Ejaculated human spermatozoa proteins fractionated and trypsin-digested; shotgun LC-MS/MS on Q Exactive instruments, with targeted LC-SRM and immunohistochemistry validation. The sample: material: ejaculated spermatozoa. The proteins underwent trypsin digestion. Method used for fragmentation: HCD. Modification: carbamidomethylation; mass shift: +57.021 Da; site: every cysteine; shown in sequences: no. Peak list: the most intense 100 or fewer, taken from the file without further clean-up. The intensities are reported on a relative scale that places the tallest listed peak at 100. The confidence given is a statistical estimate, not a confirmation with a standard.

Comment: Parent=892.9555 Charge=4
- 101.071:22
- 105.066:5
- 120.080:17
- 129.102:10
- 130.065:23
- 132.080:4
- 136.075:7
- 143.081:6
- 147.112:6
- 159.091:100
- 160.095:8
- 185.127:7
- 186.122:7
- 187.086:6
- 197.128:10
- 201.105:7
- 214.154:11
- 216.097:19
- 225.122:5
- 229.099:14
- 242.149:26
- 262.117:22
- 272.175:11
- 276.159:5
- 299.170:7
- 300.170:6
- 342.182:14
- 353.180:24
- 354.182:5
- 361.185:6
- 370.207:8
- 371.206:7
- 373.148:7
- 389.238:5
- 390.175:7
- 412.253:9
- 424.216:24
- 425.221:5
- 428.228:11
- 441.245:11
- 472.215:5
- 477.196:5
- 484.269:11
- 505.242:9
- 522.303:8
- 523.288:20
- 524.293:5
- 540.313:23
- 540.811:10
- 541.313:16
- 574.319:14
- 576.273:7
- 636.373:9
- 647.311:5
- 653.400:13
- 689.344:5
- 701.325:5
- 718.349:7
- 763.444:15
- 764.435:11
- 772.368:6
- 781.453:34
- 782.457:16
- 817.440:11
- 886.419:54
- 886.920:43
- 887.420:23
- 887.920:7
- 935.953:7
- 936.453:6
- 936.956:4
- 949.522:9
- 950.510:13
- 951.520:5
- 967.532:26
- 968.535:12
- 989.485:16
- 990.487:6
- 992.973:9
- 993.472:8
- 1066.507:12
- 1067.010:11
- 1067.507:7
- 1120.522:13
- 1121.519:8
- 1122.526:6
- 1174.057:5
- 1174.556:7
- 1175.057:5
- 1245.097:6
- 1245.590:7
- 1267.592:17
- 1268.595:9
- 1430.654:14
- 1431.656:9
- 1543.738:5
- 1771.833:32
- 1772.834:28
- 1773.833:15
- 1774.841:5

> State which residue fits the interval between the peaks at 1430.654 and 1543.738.
Observed 113.084, residue mass 113.084, matched to leucine or isoleucine (L/I).

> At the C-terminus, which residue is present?
That is lysine (K).

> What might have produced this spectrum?
1) QLQAVLQWIAASQFNVPMLYFMGDKDGQLEK (0.99)

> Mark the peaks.
159.091	imm. W
886.419	y15++
886.920	y15++ iso1
781.453	b7
1771.833	y15
1772.834	y15 iso1
242.149	b2
967.532	b8
424.216	b4-NH3
353.180	b3-NH3
540.313	b5
887.420	y15++ iso2
262.117	int(FN)
101.071	a1
523.288	b5-NH3
216.097	int(SQ)
120.080	imm. F
1267.592	y11
782.457	b7 iso1
989.485	y9
541.313	int(LQWI)
1773.833	y15 iso2
763.444	b7-H2O
1430.654	y12
574.319	y5
342.182	int(PML)
229.099	int(PM)
950.510	b8-NH3
653.400	b6
1120.522	y10
968.535	b8 iso1
1066.507	y18++
817.440	y7
214.154	a2
428.228	int(LQW)
1067.010	y18++ iso1
272.175	int(WI-CO)
441.245	b4
197.128	int(VP)
129.102	y1-H2O
1431.656	y12 iso1
949.522	b8-H2O
636.373	b6-NH3
412.253	int(LQAV)
505.242	int(PMLY)
992.973	y17++
1268.595	y11 iso1
522.303	b5-H2O
1121.519	y10 iso1
993.472	y17++ iso1
370.207	b3
160.095	imm. W iso1
299.170	int(QAV)
1245.590	y22++ iso1
390.175	int(QFN)
185.127	int(IA)
887.920	y15++ iso3
1174.556	y20++ iso1
1067.507	y18++ iso2
136.075	imm. Y
201.105	int(PM-CO)
371.206	int(WIA)
935.953	y16++
147.112	y1
300.170	int(WI)
361.185	int(FNV)
1245.097	y22++
143.081	int(AA)
1122.526	y10 iso2
990.487	y9 iso1
936.453	y16++ iso1
772.368	y13++
1543.738	y13
689.344	y6
1774.841	y15 iso3
951.520	b8-NH3 iso1
389.238	y3
1174.057	y20++
1175.057	y20++ iso2
225.122	b2-NH3
425.221	b4-NH3 iso1
524.293	b5-NH3 iso1
354.182	b3-NH3 iso1
936.956	y16++ iso2